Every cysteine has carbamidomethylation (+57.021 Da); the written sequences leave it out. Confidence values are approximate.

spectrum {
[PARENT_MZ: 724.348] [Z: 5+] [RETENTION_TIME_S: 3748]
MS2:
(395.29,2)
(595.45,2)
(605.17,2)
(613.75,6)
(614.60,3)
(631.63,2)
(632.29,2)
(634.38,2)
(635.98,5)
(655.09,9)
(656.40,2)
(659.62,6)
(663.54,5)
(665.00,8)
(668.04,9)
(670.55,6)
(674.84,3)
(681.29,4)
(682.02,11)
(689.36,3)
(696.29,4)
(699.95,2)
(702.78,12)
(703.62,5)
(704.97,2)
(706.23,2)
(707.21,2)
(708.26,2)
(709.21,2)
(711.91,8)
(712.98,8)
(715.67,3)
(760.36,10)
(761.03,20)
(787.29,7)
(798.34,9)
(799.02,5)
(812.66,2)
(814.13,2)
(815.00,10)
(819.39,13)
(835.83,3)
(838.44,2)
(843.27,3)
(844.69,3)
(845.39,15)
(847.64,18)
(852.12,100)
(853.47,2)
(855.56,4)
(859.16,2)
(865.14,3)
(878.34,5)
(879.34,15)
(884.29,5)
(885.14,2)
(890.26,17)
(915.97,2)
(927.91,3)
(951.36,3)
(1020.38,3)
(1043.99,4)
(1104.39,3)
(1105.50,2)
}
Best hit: unassigned

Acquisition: The sample was obtained from Homo sapiens. Conditions of this sample: genotype: G6PD site-specific acetyl-lysine K403; extract: in-gel trypsin digest of G6PD band. The digesting enzyme was trypsin. Fragment spectra were generated by CID and measured on LTQ Orbitrap. Fragments were measured at unit resolution, so match them within 0.5 m/z.